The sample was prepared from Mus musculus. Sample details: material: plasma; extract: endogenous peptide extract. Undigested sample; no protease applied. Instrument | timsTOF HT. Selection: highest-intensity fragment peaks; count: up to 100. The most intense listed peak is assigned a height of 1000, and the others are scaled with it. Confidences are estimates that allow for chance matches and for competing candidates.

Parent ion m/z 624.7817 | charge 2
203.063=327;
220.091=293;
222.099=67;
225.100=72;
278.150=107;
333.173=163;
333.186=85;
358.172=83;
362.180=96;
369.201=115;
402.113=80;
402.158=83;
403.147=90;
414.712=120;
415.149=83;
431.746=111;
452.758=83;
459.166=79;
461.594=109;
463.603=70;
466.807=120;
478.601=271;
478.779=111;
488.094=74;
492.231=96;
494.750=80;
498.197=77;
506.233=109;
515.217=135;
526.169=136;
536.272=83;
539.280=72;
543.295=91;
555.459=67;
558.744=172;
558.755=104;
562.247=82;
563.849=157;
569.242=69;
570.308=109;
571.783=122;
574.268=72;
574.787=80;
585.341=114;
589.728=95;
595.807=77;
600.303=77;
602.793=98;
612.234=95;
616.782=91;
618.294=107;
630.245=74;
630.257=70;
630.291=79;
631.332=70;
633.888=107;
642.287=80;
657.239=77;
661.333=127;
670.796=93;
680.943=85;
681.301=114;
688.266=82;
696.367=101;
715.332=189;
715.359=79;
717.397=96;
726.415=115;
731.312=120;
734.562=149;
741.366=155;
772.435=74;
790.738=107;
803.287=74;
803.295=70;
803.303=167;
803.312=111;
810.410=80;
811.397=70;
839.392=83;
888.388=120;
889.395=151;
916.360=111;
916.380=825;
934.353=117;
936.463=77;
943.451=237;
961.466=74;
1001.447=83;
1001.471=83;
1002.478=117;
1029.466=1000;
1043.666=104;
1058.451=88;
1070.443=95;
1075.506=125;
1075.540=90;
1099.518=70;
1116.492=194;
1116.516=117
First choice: (ac)-MDDQRDLISN (confidence 99%)
PTMs: acetylation on the N-terminus | Formula: C49H81N15O21S | Mass error: +2.9 ppm | Share of listed intensity explained: 34% | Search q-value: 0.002 | Neutral mass: 1247.549 Da
Peak identities:
* 203.06 = y_2-NH3+
* 220.09 = y_2+
* 333.17 = y_3+
* 402.16 = b_6++
* 414.71 = y_7-NH3++
* 506.23 = b_8-H2O++
* 515.22 = internal DDQR
* 558.76 = b_9++
* 688.27 = b_5+
* 717.40 = y_6+
* 803.30 = b_6+
* 888.39 = a_7+
* 916.38 = b_7+
* 943.45 = y_8-NH3+
* 1001.47 = a_8+
* 1029.47 = b_8+
* 1075.51 = y_9+
* 1116.49 = b_9+